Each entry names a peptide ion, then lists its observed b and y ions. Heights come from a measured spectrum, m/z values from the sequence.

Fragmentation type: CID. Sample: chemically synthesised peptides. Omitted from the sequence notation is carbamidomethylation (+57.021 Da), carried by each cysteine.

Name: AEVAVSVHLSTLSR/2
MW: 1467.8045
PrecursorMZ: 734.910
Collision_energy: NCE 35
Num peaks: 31
262.151 91 y2
300.155 142 b3
371.193 258 b4
375.235 29 y3
397.214 44 b8++
407.233 72 y7++
470.261 103 b5
476.283 220 y4
500.283 118 y9++
549.817 207 y10++
557.293 58 b6
563.315 405 y5
585.336 212 y11++
604.338 114 b12++
634.870 481 y12++
647.854 107 b13++
656.361 115 b7
676.399 369 y6
699.391 99 y13++
793.420 145 b8
813.458 857 y7
906.504 194 b9
912.526 256 y8
993.536 202 b10
999.558 999 y9
1094.584 24 b11
1098.627 296 y10
1169.664 95 y11
1207.668 36 b12
1268.732 44 y12
1294.700 4 b13

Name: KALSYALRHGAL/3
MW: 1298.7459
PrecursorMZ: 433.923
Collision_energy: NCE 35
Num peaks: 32
132.102 64 y1
157.115 13 b3++
199.113 1 y4++
200.139 15 b2
203.139 37 y2
260.160 34 y3
277.164 8 y5++
313.223 4 b3
317.682 5 b6++
333.706 47 y6++
369.224 40 y7++
374.224 1 b7++
397.219 104 y4
400.255 10 b4
450.756 49 y8++
452.274 73 b8++
494.272 134 y9++
520.804 269 b9++
549.314 130 b10++
550.814 437 y10++
553.320 97 y5
563.319 56 b5
584.833 409 b11++
586.333 999 y11++
634.356 38 b6
666.405 108 y6
737.442 46 y7
747.440 6 b7
900.505 13 y8
903.541 4 b8
987.537 16 y9
1040.600 3 b9

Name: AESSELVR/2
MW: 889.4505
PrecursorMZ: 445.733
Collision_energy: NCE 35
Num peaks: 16
175.119 99 y1
201.087 367 b2
274.187 72 y2
288.119 96 b3
302.177 9 y5++
345.693 31 y6++
375.151 34 b4
387.271 93 y3
410.214 59 y7++
504.194 34 b5
516.314 67 y4
603.346 202 y5
617.278 37 b6
690.378 999 y6
716.346 92 b7
819.421 5 y7

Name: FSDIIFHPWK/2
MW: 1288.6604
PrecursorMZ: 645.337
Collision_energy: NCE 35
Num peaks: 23
235.108 58 b2
333.192 112 y2
350.135 336 b3
357.690 7 y5++
414.232 34 y6++
430.245 603 y3
463.219 232 b4
470.774 60 y7++
479.245 5 b8++
528.287 362 y8++
567.304 287 y4
571.803 294 y9++
572.285 294 b9++
576.303 191 b5
714.372 848 y5
723.371 90 b6
827.456 999 y6
860.430 470 b7
940.540 220 y7
957.483 28 b8
1055.567 218 y8
1142.599 52 y9
1143.562 144 b9

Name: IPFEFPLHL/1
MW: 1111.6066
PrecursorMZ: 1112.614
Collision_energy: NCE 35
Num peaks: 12
358.213 11 b3
382.245 15 y3
479.298 548 y4
487.255 38 b4
626.366 388 y5
634.324 151 b5
731.376 129 b6
755.409 239 y6
844.460 243 b7
902.477 390 y7
981.519 999 b8
999.530 402 y8

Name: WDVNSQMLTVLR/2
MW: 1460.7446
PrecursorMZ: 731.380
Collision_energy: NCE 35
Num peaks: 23
288.203 214 y2
302.114 327 b2
387.271 283 y3
401.182 228 b3
430.755 19 y7++
474.271 25 y8++
488.319 745 y4
515.225 172 b4
531.292 44 y9++
580.826 999 y10++
601.403 553 y5
602.257 240 b5
638.340 80 y11++
860.502 543 y7
861.356 351 b7
947.534 739 y8
974.440 235 b8
1061.577 904 y9
1075.488 124 b9
1160.646 363 y10
1174.556 106 b10
1275.673 84 y11
1287.640 89 b11

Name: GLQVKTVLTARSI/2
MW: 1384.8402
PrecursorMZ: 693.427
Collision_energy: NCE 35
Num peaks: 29
219.134 2 y2
299.171 255 b3
314.195 2 b6++
375.235 45 y3
380.240 5 y7++
398.240 147 b4
446.272 97 y4
494.811 61 y9++
506.314 2 b10++
526.335 39 b5
544.345 71 y10++
547.320 287 y5
584.364 247 b11++
608.375 113 y11++
627.382 223 b6
627.880 223 b12++
660.404 410 y6
664.917 47 y12++
726.451 90 b7
759.472 314 y7
839.535 98 b8
860.520 999 y8
940.583 40 b9
988.615 499 y9
1011.620 20 b10
1087.683 198 y10
1167.721 3 b11
1215.742 15 y11
1254.753 3 b12

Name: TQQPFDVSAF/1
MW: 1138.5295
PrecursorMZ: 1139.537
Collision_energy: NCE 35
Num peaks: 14
324.155 1 y3
358.172 27 b3
423.224 2 y4
455.225 9 b4
538.251 14 y5
602.293 70 b5
685.319 7 y6
717.320 117 b6
782.372 999 y7
816.389 960 b7
903.421 322 b8
910.430 281 y8
974.458 785 b9
1038.489 4 y9

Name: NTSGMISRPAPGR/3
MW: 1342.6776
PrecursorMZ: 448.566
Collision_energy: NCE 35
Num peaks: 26
165.100 1 y3++
175.119 18 y1
216.098 131 b2
232.140 2 y2
249.145 15 y5++
303.130 11 b3
327.196 14 y6++
329.193 9 y3
360.151 4 b4
370.712 87 y7++
400.230 11 y4
424.208 56 b8++
491.192 7 b5
492.774 31 y9++
497.283 91 y5
508.253 5 b10++
521.285 264 y10++
556.779 36 b11++
564.801 999 y11++
604.276 5 b6
615.325 46 y12++
653.384 2 y6
691.308 4 b7
740.416 2 y7
847.409 2 b8
853.500 1 y8

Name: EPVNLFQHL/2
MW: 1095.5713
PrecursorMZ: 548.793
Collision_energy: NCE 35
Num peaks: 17
227.103 12 b2
269.161 999 y2
326.171 26 b3
329.190 12 y5++
386.211 43 y6++
397.219 445 y3
440.214 27 b4
483.246 992 b8++
544.288 49 y4
553.298 2 b5
657.372 376 y5
700.366 39 b6
771.415 877 y6
828.425 4 b7
870.483 64 y7
965.484 122 b8
967.536 9 y8

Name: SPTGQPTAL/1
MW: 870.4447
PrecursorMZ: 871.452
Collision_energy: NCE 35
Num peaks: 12
286.140 26 b3
304.187 10 y3
343.161 23 b4
401.239 621 y4
471.220 999 b5
529.298 51 y5
568.273 75 b6
586.320 46 y6
669.320 223 b7
687.367 125 y7
740.357 762 b8
784.420 48 y8

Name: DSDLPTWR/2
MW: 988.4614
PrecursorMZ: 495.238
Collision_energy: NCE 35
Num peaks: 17
175.119 34 y1
203.066 50 b2
280.153 9 y4++
318.093 202 b3
336.695 10 y5++
361.198 10 y2
394.208 11 y6++
431.177 479 b4
437.725 8 y7++
462.246 21 y3
528.230 11 b5
559.299 999 y4
629.278 5 b6
672.383 87 y5
787.410 132 y6
815.357 15 b7
874.442 1 y7

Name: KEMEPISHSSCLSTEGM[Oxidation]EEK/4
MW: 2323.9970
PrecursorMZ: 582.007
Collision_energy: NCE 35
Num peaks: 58
195.096 4 b3++
203.103 8 y3++
258.145 18 b2
259.618 8 b4++
276.155 58 y2
305.131 34 y5++
308.144 6 b5++
318.157 9 b8+++
347.167 1 b9+++
364.686 10 b6++
369.652 80 y6++
376.178 12 b10+++
389.185 8 b3
405.198 30 y3
408.202 12 b7++
420.176 405 y7++
429.522 27 b11+++
463.692 124 y8++
467.216 278 b12+++
476.731 20 b8++
496.227 999 b13+++
518.228 287 b4
520.234 93 y9++
520.247 93 b9++
533.220 18 y14+++
552.233 81 y4
563.763 72 b10++
570.915 136 y15+++
572.924 238 b15+++
600.250 7 y10++
603.266 28 y16+++
609.255 699 y5
615.281 32 b5
643.766 830 y11++
643.779 830 b11++
646.280 18 y17+++
683.957 126 b18+++
687.282 29 y12++
700.321 839 b12++
728.365 93 b6
738.297 440 y6
743.837 638 b13++
755.811 10 y13++
794.361 227 b14++
799.327 20 y14++
815.397 5 b7
839.345 430 y7
858.882 83 b15++
887.393 21 b16++
904.396 11 y16++
926.377 131 y8
952.456 13 b8
960.910 20 b17++
1025.432 4 b18++
1034.437 9 y18++
1039.461 1 y9
1039.488 1 b9
1098.958 2 y19++

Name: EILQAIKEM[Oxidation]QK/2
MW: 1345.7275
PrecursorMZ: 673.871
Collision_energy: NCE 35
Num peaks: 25
243.134 143 b2
275.171 22 y2
340.176 8 y5++
356.218 57 b3
422.207 176 y3
432.236 44 y7++
463.271 6 b8++
484.277 68 b4
496.266 214 y8++
551.249 415 y4
552.808 999 y9++
555.314 289 b5
600.818 44 b10++
609.350 232 y10++
668.398 9 b6
679.344 302 y5
792.428 548 y6
796.493 23 b7
863.466 767 y7
925.535 161 b8
991.524 245 y8
1072.571 92 b9
1104.608 182 y9
1200.629 112 b10
1217.692 5 y10